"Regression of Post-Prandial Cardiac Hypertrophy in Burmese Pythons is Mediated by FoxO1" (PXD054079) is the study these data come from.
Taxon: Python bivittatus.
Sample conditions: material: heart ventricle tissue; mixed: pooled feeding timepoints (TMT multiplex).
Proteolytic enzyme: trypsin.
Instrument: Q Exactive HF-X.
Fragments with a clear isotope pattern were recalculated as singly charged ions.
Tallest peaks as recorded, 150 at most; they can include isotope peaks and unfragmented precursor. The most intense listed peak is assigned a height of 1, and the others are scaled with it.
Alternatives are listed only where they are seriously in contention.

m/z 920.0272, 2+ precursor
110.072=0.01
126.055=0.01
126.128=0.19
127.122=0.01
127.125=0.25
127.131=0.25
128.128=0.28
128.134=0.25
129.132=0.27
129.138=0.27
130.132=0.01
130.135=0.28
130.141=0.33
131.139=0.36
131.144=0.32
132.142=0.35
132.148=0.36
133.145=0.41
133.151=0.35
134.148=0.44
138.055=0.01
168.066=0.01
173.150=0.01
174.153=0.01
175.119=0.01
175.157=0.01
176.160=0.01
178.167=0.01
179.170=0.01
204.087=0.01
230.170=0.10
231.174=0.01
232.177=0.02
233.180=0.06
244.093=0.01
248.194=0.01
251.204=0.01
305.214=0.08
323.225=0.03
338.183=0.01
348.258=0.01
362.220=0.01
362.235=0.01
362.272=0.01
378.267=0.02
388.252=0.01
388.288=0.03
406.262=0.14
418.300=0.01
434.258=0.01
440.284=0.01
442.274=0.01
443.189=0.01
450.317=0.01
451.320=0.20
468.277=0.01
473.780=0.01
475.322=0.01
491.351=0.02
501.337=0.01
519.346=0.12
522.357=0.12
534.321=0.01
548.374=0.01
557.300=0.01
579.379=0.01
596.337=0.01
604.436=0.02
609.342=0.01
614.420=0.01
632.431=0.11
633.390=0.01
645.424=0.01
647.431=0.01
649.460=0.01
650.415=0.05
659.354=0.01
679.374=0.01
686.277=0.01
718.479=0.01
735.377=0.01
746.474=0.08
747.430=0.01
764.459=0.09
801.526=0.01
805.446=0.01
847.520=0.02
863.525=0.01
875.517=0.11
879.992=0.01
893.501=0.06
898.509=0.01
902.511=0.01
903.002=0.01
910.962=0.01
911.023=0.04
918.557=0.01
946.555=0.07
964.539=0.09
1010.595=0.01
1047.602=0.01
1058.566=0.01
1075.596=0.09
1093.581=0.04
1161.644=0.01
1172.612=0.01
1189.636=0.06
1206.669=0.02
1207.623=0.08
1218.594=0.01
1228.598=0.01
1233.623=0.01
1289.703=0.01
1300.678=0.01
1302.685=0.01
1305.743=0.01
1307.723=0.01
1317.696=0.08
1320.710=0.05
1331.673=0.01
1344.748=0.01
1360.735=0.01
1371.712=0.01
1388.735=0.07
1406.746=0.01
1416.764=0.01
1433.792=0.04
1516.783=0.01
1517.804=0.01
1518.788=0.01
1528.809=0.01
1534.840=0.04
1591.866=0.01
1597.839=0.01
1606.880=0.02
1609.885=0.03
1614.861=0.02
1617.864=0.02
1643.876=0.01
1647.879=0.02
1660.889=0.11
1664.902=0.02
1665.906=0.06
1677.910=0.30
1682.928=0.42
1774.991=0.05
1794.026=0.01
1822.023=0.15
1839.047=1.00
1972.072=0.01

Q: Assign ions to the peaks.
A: 451.320 [y1 +K(+304.21)], 522.357 [y2 +A], 650.415 [y3 +Q], 764.459 [y4 +N], 893.501 [y5 +E], 964.539 [y6 +A], 1093.581 [y7 +E], 1207.623 [y8 +N], 1320.710 [y9 +L], 1433.792 [y10 +L], 406.262 [b1 +(+304.21)-T], 519.346 [b2 +L], 632.431 [b3 +L], 746.474 [b4 +N], 875.517 [b5 +E], 946.555 [b6 +A], 1075.596 [b7 +E], 1189.636 [b8 +N], 1317.696 [b9 +Q], 1388.735 [b10 +A], 633.390 [y3-NH3], 747.430 [y4-NH3], 1416.764 [y10-NH3], 501.337 [b2-H2O], 614.420 [b3-H2O], 1058.566 [b7-NH3], 1172.612 [b8-NH3], 1300.678 [b9-NH3], 1371.712 [b10-NH3], 378.267 [a1], 491.351 [a2], 604.436 [a3], 718.479 [a4], 847.520 [a5], 918.557 [a6], 1047.602 [a7], 1161.644 [a8], 1289.703 [a9], 1360.735 [a10], 911.023 [precursor-H2O++], 1839.047 [precursor], 244.093 [int(NE)], 443.189 [int(AENQ)], 305.214 [tag ion], 126.128 [reporter], 127.122 [reporter], 127.125 [reporter], 127.131 [reporter], 128.128 [reporter], 128.134 [reporter], 129.132 [reporter], 129.138 [reporter], 130.132 [reporter], 130.135 [reporter], 130.141 [reporter], 131.139 [reporter], 131.144 [reporter], 132.142 [reporter], 132.148 [reporter], 133.145 [reporter], 133.151 [reporter], 134.148 [reporter]

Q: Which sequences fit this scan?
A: (+304.21)-TLLNEAENQAK(+304.21)
How sure: 99%
Close rivals: -

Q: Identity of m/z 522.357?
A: The signal at m/z 522.357 corresponds to y2, namely the last 2 residues (AK), charge 1+.

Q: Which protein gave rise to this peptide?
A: Sarcolemmal membrane-associated protein (SLMAP, A0A9F2QB94), residues 756 to 766.

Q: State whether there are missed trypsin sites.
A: None were missed.